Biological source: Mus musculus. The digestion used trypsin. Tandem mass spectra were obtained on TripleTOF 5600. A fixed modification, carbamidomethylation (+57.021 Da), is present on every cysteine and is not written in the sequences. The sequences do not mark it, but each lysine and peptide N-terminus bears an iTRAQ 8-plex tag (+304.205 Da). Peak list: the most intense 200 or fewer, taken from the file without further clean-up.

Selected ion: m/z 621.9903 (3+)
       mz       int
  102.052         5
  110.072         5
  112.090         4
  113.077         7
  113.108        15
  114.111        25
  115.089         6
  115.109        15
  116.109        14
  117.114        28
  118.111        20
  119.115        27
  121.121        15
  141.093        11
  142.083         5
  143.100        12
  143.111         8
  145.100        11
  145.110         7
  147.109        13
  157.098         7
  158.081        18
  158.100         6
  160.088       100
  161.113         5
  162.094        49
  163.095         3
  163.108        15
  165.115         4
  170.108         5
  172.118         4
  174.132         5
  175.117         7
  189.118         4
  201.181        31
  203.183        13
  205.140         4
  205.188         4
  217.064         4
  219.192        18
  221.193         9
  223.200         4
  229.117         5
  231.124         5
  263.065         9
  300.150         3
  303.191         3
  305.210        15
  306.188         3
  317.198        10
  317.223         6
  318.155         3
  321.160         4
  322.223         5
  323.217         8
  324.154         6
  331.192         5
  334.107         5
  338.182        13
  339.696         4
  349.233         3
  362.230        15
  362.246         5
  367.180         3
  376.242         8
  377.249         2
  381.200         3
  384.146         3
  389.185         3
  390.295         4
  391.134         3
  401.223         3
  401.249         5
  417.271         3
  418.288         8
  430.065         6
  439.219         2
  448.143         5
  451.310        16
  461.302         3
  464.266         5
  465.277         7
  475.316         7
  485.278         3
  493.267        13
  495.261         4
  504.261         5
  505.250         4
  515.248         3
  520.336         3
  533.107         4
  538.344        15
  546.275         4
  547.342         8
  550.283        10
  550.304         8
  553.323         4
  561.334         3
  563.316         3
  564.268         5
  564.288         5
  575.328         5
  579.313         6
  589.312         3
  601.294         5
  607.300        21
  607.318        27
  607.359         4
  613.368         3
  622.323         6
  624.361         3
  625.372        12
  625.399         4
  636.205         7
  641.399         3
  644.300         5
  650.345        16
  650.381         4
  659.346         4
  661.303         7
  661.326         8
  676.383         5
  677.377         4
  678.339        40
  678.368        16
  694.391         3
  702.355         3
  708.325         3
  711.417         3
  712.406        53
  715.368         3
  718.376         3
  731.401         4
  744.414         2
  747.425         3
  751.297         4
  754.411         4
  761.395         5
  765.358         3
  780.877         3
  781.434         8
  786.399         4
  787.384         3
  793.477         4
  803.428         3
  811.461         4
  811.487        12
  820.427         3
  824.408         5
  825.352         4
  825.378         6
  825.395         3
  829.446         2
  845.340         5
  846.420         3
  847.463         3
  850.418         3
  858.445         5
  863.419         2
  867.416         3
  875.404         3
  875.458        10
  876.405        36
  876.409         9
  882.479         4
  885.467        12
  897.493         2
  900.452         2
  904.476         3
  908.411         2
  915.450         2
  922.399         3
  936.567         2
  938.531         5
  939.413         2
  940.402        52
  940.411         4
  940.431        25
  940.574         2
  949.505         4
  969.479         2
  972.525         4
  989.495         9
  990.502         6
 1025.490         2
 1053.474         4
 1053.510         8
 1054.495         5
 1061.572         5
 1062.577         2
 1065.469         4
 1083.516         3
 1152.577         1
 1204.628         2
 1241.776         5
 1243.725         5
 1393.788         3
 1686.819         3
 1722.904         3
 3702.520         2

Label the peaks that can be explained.
y1 451.310
y2 538.344
y3 625.372
y4 712.406
y5 811.487
b1 362.230
b2 493.267
b3 550.304
b4 607.318
b5 678.368
b6 825.378
b7 940.411
b8 1053.510
b9 1152.577
y2-H2O 520.336
y3-H2O 607.359
y4-H2O 694.391
y5-H2O 793.477
b4-H2O 589.312
b7-CH4SO 876.409
b7-H2O 922.399
b8-CH4SO 989.495
a2 465.277
a4 579.313
a8 1025.490
whole tag 305.210
tag reporter 113.108
tag reporter 114.111
tag reporter 115.109
tag reporter 116.109
tag reporter 117.114
tag reporter 118.111
tag reporter 119.115
tag reporter 121.121

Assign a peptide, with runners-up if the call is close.
GMGGAM[+15.9949]DLVSSSK
Probability: 99%
Probably co-isolated: LGERDDTIPPEYR, 3+, precursor 622.32. Ions: y1 175.117, b2 475.316, y4 564.268, y5 661.326, y7 875.458, b6 990.502, b8 1204.628